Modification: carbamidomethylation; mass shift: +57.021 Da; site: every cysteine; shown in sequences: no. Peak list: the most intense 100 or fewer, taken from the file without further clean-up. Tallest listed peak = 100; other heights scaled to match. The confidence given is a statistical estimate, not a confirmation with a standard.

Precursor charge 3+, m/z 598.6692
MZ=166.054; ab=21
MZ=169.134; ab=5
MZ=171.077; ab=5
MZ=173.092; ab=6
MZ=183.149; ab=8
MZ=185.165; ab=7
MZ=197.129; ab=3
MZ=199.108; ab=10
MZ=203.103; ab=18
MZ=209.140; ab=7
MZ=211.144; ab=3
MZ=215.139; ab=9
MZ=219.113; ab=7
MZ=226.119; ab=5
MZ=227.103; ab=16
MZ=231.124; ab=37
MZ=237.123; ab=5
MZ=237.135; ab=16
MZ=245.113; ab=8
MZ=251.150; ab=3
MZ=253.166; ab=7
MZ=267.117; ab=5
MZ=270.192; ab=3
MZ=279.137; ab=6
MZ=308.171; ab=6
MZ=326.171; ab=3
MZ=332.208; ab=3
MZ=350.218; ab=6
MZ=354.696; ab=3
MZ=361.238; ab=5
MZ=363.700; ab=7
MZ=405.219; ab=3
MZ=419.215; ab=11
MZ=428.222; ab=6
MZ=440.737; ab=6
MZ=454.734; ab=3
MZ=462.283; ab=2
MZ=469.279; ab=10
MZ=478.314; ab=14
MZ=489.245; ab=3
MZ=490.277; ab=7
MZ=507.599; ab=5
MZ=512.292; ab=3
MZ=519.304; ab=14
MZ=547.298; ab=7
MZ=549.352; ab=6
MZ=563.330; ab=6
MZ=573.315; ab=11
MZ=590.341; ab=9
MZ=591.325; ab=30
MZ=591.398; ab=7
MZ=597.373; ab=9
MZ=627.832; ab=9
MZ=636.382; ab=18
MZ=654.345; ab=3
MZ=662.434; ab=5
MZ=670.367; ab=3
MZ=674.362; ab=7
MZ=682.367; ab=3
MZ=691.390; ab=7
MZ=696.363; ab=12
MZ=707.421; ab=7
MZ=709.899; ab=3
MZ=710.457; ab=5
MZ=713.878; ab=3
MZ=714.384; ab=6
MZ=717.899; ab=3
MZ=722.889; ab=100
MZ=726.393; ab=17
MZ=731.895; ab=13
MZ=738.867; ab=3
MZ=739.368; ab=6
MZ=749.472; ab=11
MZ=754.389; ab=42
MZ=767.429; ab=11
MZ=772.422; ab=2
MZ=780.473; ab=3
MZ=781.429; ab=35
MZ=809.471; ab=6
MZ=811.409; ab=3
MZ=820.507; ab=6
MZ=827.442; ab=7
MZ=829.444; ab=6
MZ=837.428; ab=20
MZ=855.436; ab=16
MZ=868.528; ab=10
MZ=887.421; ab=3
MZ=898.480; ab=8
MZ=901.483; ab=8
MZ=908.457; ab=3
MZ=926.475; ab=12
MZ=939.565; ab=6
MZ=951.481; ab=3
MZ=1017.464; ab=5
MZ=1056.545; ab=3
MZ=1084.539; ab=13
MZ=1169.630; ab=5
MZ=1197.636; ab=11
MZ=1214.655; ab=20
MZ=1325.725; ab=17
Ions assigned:
* 469.279 = y4
* 710.457 = y6 +IK
* 868.528 = y8 +SA
* 939.565 = y9 +A
* 270.192 = b2 +LR
* 490.277 = b4 +GY
* 591.325 = b5 +T
* 754.389 = b6 +Y
* 855.436 = b7 +T
* 428.222 = b7(2+)
* 926.475 = b8 +A
* 1084.539 = b10 +SA
* 1197.636 = b11 +I
* 1325.725 = b12 +K
* 731.895 = b13(2+) +H
* 781.429 = b14(2+) +V
* 215.139 = y2-H2O
* 512.292 = y10-NH3(2+)
* 253.166 = b2-NH3
* 573.315 = b5-H2O
* 837.428 = b7-H2O
* 419.215 = b7-H2O(2+)
* 908.457 = b8-H2O
* 454.734 = b8-H2O(2+)
* 722.889 = b13-H2O(2+)
* 772.422 = b14-H2O(2+)
* 462.283 = a4
* 563.330 = a5
* 726.393 = a6
* 827.442 = a7
* 898.480 = a8
* 1056.545 = a10
* 1169.630 = a11
* 173.092 = internal TA
* 209.140 = internal HV-CO
* 237.135 = internal HV
* 350.218 = internal HVI
* 478.314 = internal IKHV
First choice: LRGYTYTASAIKHVIT
Chance of being right: 99%
Mods: none
Error: +1.2 ppm
Share of listed intensity explained: 53%
Bonds covered: 11 of 15
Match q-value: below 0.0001
Protein: Integrin alpha-X (Itgax, Q9QXH4)
Position in protein: 223-238
Measured neutral mass: 1792.986 Da

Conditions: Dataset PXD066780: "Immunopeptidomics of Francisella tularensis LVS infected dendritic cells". No digest: the peptides were measured without adding a protease. Spectra from Q Exactive.